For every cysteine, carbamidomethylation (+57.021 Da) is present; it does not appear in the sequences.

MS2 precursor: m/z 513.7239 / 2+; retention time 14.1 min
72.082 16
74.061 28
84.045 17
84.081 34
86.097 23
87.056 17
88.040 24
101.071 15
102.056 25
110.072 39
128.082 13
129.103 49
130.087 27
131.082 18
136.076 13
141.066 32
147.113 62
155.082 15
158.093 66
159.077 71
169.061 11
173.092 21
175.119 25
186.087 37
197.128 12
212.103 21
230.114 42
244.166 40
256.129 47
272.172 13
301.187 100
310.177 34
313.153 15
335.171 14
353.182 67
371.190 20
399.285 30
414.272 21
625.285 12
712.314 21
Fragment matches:
147.113: y(1) +K
310.177: y(2) +Y
625.285: y(5) +N(deam)AE
712.314: y(6) +S
186.087: b(2) +NA
129.103: y(1)-H2O
130.087: y(1)-NH3
169.061: b(2)-NH3
87.056: a(1)
158.093: a(2)
84.045: Imm-E-H2O
84.081: Imm-K-NH3
102.056: Imm-E
136.076: Imm-Y
Sequences that fit:
1. NAESN(deam)AEYK, 95%
Chemical formula: C42H63N11O19; Calculated monoisotopic mass: 1025.4302 Da; Matched intensity: 35%; Cleavages seen: 5 of 8; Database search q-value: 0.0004; Species: Caenorhabditis elegans; Precursor neutral mass: 1025.433 Da

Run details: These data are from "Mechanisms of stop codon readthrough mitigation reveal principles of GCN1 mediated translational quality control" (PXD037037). Species in the dataset: Caenorhabditis elegans and Homo sapiens. Proteolysis: trypsin. Peptides were fragmented with HCD and the spectra were recorded on Q Exactive HF.